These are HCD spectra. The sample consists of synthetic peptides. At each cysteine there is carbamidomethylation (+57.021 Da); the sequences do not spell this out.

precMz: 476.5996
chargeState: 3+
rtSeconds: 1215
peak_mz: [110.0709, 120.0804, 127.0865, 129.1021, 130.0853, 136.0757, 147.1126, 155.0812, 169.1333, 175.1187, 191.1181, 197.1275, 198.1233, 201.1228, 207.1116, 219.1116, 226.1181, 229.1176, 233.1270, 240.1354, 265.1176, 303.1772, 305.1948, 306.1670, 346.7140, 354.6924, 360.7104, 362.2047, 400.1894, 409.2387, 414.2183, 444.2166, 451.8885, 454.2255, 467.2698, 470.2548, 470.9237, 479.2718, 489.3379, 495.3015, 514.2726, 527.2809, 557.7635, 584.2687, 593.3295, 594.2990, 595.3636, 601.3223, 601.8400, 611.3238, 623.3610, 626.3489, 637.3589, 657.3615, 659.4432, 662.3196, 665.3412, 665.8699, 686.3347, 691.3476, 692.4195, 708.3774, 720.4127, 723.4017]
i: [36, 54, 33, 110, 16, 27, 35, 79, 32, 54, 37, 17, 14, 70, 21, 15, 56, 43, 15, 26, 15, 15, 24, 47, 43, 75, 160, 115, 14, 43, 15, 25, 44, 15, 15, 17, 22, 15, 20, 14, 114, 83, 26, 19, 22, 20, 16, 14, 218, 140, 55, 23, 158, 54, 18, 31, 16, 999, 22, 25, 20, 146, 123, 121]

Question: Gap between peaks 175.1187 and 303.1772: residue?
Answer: Gap: 128.0585 | Match: glutamine (Q) | Residue mass: 128.0586

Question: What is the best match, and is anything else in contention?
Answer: PGAPRLQPPPNQR 99%

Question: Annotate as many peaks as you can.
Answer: y12^2+ = 665.8699; y10^2+ = 601.8400; b7^2+ = 360.7104; y11^2+ = 637.3589; y6 = 708.3774; y5 = 611.3238; b7 = 720.4127; y4 = 514.2726; b2 = 155.0812; y6^2+ = 354.6924; b3 = 226.1181; y12-NH3^2+ = 657.3615; y1 = 175.1187; y5^2+ = 306.1670; b8^2+ = 409.2387; a2 = 127.0865; y6-NH3 = 691.3476; p-NH3^3+ = 470.9237; y10-NH3^2+ = 593.3295; a7 = 692.4195; y5-NH3 = 594.2990; y2 = 303.1772; b5 = 479.2718; y3-NH3 = 400.1894; a3 = 198.1233; int. PRLQ = 495.3015